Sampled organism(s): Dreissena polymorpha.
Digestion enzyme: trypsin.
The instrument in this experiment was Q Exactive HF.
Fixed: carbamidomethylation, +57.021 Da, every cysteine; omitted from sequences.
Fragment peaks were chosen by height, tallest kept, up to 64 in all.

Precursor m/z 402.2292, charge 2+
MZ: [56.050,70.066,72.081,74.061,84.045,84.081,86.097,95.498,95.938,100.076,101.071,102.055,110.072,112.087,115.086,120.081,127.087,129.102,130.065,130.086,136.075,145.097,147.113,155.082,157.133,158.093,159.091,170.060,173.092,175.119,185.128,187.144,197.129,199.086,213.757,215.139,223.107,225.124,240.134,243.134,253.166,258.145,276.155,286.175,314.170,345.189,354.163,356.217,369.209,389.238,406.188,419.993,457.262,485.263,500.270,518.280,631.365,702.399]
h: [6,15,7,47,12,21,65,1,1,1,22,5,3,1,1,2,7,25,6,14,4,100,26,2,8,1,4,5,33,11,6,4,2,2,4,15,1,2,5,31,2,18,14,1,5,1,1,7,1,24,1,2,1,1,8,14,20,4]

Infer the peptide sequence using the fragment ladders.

Precursor record: m/z 402.2292 | charge 2+ | neutral mass 802.444 Da.

y series, C-terminal residue first, counted from water plus a proton (19.018):
y1 147.113: +128.095 = K
y2 276.155: +129.042 = E
y3 389.238: +113.083 = L/I
y4 518.280: +129.042 = E
y5 631.365: +113.085 = L/I
y6 702.399: +71.034 = A
Intact peptide (MH+) less the final y ion: 101.05 = T

b series, N-terminal residue first, counted from a proton (1.007):
b2 173.092: +172.085 = a gap that may be A + T (this step gives no order)
b3 286.175: +113.083 = L/I

The sequence assigned to this spectrum is TALELEK, and its computed mass is 802.444 Da. The steps do not tell L from I, so the letters chosen there are not shown by the ladders.

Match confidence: near certain, 98%
Assigned peaks: y1 (147.11), y2 (276.16), y3 (389.24), y4 (518.28), y5 (631.37), y6 (702.40), b2 (173.09), b3 (286.18), y1-18 (129.10), y1-17 (130.09), y2-18 (258.15), y4-18 (500.27), b2-18 (155.08), a1 (74.06), a2 (145.10), int AL-28 (157.13), int AL (185.13), int LE-28 (215.14), int LE-18 (225.12), int LE (243.13), int ALE (314.17), int LEL (356.22), int LELE (485.26), imm(E-18) (84.05), imm(K-17) (84.08), imm(L/I) (86.10), imm(E) (102.06)